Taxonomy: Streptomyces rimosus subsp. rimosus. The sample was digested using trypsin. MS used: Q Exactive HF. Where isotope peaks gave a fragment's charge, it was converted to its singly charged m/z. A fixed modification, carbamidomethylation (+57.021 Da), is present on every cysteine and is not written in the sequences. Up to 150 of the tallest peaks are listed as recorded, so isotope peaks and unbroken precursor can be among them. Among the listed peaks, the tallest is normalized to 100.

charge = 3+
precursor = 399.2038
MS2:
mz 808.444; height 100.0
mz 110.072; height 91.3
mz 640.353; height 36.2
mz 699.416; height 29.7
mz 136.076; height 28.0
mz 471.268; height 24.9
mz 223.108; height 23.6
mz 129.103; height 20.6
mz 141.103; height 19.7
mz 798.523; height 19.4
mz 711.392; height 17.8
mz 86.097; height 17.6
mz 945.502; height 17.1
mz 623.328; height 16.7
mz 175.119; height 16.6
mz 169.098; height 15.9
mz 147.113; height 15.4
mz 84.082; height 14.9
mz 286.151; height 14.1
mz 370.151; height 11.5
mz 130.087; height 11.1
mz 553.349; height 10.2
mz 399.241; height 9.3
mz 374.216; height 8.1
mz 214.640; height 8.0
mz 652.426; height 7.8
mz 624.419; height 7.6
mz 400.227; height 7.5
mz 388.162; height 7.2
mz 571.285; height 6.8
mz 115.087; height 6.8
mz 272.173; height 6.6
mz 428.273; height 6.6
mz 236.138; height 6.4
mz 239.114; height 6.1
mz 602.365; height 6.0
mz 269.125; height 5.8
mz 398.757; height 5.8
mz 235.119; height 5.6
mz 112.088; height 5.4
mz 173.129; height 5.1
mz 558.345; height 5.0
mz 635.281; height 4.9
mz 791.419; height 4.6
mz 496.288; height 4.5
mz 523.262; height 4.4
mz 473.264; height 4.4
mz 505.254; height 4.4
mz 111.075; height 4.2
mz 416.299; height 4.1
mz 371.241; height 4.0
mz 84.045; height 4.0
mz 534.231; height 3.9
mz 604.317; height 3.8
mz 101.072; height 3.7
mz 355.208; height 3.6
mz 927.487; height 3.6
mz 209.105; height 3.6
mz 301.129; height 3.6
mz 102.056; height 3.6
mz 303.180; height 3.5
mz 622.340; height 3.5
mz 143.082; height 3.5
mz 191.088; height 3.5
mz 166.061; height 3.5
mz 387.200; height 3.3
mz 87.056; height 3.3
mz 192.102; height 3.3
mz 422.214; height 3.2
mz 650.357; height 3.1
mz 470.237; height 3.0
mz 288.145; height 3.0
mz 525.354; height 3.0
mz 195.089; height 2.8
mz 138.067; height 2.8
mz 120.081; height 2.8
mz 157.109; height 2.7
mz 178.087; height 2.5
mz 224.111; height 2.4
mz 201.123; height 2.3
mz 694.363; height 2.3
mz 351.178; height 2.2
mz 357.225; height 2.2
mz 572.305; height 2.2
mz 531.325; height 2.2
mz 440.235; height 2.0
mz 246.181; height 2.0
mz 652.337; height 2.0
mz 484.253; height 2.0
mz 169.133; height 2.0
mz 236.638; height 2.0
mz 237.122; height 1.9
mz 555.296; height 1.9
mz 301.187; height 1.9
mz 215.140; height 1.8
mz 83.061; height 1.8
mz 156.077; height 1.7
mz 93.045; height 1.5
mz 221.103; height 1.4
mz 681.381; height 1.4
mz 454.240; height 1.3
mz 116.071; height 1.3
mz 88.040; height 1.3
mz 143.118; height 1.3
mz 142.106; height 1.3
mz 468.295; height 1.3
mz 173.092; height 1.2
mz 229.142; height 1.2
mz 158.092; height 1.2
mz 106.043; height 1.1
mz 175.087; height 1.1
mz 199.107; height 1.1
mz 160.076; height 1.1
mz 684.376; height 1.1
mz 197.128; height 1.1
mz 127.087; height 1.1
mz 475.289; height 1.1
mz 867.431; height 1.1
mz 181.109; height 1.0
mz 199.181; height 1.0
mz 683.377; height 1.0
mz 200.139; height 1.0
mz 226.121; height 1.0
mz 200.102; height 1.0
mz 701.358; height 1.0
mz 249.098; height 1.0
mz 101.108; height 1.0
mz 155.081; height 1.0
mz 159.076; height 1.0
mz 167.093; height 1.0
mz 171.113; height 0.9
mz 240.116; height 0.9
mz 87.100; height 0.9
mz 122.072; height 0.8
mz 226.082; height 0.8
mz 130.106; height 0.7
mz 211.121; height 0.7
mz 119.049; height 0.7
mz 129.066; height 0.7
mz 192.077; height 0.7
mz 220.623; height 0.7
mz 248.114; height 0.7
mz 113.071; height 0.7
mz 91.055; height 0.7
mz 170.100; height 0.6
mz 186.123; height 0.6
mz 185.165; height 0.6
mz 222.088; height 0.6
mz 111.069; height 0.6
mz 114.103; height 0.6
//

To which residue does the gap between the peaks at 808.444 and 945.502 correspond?
Difference 137.058, in line with histidine (H) (residue mass 137.059).

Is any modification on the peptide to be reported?
None to report.

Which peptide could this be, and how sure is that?
SYHPAPDRPR - almost certain

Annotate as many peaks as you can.
88.040 = D immonium, 110.072 = H immonium, 111.075 = H immonium isotope, 112.088 = R-NH3 immonium, 136.076 = Y immonium, 141.103 = int. PA-CO, 142.106 = int. PA-CO isotope, 157.109 = y1-H2O+, 158.092 = y1-NH3+, 169.098 = int. PA, 170.100 = int. PA isotope, 175.119 = y1+, 214.640 = y3++, 215.140 = y3++ isotope, 223.108 = a2+, 224.111 = a2+ isotope, 235.119 = int. HP, 272.173 = y2+, 301.129 = int. YH, 370.151 = b3-H2O+, 388.162 = b3+, 428.273 = y3+, 622.340 = y5-H2O+, 623.328 = y5-NH3+, 640.353 = y5+, 694.363 = y6-NH3+, 711.392 = y6+, 791.419 = y7-NH3+, 808.444 = y7+, 927.487 = y8-H2O+, 945.502 = y8+

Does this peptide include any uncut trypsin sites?
Missed sites: 0.